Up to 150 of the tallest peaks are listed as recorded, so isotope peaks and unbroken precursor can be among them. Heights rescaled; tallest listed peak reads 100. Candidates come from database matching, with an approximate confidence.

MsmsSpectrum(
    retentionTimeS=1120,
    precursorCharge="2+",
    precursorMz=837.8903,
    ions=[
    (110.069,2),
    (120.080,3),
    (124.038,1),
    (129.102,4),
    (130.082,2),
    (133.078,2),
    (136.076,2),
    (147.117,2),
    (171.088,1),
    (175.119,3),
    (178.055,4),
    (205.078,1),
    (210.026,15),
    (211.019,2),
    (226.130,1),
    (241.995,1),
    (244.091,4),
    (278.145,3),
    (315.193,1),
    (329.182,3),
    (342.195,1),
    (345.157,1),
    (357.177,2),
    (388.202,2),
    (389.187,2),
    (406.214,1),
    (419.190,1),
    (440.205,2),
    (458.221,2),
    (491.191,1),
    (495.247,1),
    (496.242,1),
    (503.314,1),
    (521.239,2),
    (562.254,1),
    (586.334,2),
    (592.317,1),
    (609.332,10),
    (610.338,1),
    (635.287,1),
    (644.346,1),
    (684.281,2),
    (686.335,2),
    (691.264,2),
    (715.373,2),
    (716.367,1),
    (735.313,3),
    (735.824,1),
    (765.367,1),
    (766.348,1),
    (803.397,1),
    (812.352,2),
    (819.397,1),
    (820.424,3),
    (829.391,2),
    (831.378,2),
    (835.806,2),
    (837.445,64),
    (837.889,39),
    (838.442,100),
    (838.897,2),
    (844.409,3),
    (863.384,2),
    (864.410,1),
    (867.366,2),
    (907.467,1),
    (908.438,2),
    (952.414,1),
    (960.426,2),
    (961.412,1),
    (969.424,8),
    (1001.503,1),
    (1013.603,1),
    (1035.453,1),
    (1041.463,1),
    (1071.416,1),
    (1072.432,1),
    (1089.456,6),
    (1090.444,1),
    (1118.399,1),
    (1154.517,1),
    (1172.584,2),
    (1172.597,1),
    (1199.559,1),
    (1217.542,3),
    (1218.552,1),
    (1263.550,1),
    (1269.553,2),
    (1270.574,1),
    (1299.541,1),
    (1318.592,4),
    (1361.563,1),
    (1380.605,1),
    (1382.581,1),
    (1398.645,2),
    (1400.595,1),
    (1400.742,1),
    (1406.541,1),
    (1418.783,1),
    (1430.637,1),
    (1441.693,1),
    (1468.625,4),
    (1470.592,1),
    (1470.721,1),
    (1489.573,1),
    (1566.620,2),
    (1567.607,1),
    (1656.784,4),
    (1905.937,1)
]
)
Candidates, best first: {"AGDITKEEFYDQMK": "99%"}
Modified residues: none | Molecular formula: C73H111N17O26S | Theoretical neutral mass: 1673.7607 Da | Precursor error: +3.2 ppm | Share of listed intensity explained: 25% | Backbone bonds with an ion: 9 of 13 | Observed mass: 1673.766 Da
Assignments: 120.08 (immonium F), 129.10 (y1-H2O), 136.08 (immonium Y), 244.09 (b3), 329.18 (a4), 357.18 (b4), 388.20 (y3-H2O), 389.19 (y3-NH3), 406.21 (y3), 440.21 (b5-H2O), 458.22 (b5), 496.24 (b9²⁺), 521.24 (y4), 635.29 (b11²⁺), 715.37 (b7), 829.39 (parent-NH3²⁺), 831.38 (y6), 837.89 (parent²⁺), 844.41 (b8), 960.43 (y7), 1072.43 (y8-NH3), 1089.46 (y8), 1154.52 (b10), 1199.56 (y9-H2O), 1217.54 (y9), 1218.55 (y9 13C), 1269.55 (b11), 1318.59 (y10), 1380.61 (b12-NH3)

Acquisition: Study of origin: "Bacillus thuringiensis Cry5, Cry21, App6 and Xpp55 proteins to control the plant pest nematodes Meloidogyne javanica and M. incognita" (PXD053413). Sample organism: Bacillus thuringiensis. Proteolysis: trypsin. Mass spectrometer: TripleTOF 6600.